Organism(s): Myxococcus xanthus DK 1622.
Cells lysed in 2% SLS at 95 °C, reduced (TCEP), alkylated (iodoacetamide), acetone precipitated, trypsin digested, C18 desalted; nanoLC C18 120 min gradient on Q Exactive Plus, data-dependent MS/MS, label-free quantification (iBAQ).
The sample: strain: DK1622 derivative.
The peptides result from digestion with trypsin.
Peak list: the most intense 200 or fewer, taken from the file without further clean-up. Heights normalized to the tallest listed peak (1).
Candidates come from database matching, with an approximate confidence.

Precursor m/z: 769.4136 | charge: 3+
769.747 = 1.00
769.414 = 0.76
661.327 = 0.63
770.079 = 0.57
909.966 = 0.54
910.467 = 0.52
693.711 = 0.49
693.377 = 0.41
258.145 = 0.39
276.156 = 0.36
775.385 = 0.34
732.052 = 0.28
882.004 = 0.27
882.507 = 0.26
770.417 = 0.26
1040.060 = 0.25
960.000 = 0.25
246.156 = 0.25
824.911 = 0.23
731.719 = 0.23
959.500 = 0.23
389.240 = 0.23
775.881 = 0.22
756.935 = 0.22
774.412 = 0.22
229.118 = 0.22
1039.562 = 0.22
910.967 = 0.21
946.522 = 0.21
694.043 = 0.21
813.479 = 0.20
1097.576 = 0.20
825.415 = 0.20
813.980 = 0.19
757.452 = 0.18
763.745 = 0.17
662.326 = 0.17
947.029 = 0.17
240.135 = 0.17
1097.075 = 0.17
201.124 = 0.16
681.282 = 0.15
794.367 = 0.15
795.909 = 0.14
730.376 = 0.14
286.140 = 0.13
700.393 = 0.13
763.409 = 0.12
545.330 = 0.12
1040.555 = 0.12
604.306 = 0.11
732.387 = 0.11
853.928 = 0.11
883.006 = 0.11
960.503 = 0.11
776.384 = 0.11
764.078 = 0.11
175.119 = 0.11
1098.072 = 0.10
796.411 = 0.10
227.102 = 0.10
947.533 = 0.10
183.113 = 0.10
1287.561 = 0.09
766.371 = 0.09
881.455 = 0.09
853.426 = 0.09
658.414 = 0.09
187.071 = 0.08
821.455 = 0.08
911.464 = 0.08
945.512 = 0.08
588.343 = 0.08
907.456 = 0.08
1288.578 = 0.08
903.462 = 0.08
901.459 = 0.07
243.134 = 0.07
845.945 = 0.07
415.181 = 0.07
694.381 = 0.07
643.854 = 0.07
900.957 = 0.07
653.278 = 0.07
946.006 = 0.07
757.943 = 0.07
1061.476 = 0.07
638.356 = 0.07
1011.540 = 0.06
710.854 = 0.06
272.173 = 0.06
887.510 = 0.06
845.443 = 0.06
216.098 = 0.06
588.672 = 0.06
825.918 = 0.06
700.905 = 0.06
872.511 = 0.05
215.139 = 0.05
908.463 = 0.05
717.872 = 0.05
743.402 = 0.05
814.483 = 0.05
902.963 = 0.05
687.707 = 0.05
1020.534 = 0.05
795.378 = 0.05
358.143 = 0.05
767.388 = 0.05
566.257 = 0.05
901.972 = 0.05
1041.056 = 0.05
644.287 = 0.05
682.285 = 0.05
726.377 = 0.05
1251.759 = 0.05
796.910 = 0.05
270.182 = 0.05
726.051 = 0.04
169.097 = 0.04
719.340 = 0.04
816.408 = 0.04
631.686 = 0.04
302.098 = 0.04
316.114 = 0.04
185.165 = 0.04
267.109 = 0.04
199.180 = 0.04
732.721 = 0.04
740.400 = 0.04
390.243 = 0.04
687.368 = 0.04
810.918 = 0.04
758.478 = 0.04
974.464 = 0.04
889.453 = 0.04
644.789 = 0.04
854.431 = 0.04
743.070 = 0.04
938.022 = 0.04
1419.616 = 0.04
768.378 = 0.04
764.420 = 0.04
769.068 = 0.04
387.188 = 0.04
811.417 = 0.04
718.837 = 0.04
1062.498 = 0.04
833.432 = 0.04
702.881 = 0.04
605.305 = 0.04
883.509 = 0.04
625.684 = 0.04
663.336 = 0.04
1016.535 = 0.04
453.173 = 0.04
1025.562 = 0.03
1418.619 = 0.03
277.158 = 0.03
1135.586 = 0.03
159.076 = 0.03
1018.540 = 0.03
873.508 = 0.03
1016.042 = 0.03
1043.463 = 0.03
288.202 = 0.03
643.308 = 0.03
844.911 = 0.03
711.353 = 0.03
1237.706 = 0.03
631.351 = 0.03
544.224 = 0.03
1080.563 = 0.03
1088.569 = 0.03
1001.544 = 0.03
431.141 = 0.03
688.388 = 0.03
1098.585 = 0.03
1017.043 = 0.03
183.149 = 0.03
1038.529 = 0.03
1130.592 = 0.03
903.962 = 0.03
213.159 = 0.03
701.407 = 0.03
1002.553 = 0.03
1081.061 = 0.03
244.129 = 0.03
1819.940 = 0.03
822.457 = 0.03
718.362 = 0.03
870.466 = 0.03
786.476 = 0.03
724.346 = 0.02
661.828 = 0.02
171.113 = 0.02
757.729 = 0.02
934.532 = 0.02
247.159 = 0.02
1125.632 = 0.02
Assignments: int GE-CO 159.076, int LG 171.113, int VL-CO 185.165, int GE 187.071, a2 201.124, int VL 213.159, int IE-CO 215.139, b2 229.118, int IE 243.134, a3 258.145, int EH 267.109, int VLG 270.182, y2 276.156, y2 13C 277.158, b3 286.140, int DGE 302.098, int GEE 316.114, a4 387.188, y3 389.240, y3 13C 390.243, b4 415.181, int DGEE 431.141, int GEEH 453.173, b5 544.224, y5 545.330, y11²⁺ 643.854, y6 658.414, b6 681.282, b6 13C 682.285, y18³⁺ 693.377, y18³⁺ 13C 693.711, y18³⁺ 13C2 694.043, y18³⁺ 13C3 694.381, y12²⁺ 700.393, b12²⁺ 717.872, y19³⁺ 731.719, y19³⁺ 13C 732.052, y19³⁺ 13C2 732.387, y19³⁺ 13C3 732.721, y13²⁺ 756.935, prec-H2O³⁺ 763.409, prec-H2O³⁺ 13C 763.745, prec-H2O³⁺ 13C2 764.078, b13-H2O²⁺ 766.371, prec³⁺ 769.414, prec³⁺ 13C 769.747, prec³⁺ 13C2 770.079, prec³⁺ 13C3 770.417, b13²⁺ 775.385, b13²⁺ 13C 775.881, b13²⁺ 13C2 776.384, b7 794.367, y14²⁺ 813.479, y14²⁺ 13C 813.980, y14²⁺ 13C2 814.483, b14-NH3²⁺ 816.408, b14²⁺ 824.911, b14²⁺ 13C 825.415, b14²⁺ 13C2 825.918, y8 872.511, y8 13C 873.508, b15²⁺ 881.455, y15²⁺ 882.004, y15²⁺ 13C 882.507, y15²⁺ 13C2 883.006, y15²⁺ 13C3 883.509, b16-H2O²⁺ 900.957, b16-H2O²⁺ 13C 901.459, b8 907.456, b8 13C 908.463, b16²⁺ 909.966, b16²⁺ 13C 910.467, b16²⁺ 13C2 910.967, b16²⁺ 13C3 911.464, y16-NH3²⁺ 938.022, y16²⁺ 946.522, y16²⁺ 13C 947.029, y16²⁺ 13C2 947.533, b17²⁺ 959.500, b17²⁺ 13C 960.000, b17²⁺ 13C2 960.503, y9 1001.544, y9 13C 1002.553, b18²⁺ 1016.042, b18²⁺ 13C 1016.535, b18²⁺ 13C2 1017.043, b9 1020.534, y18²⁺ 1039.562, y18²⁺ 13C 1040.060, y18²⁺ 13C2 1040.555, y18²⁺ 13C3 1041.056, b19²⁺ 1080.563, b19²⁺ 13C 1081.061, y19-NH3²⁺ 1088.569, y19²⁺ 1097.075, y19²⁺ 13C 1097.576, y19²⁺ 13C2 1098.072, y10 1130.592
Assignment: LDGEEHLILREEDVLGVIEK
Certainty: 0.99
Mods: none
Intensity explained: 70%
Cleavages seen: 19 of 19
Protein's organism: Myxococcus xanthus
Residues whose order the peaks leave open: none
Probable co-eluting peptide: GPLGDHFYSSPEMLLGGSVDAR (3+, m/z 769.03): y1 175.119, y2 246.156, y6 604.306, y7 661.327, b7 724.346, y8 774.412, y10 1018.540, b10 1061.476, b12 1287.561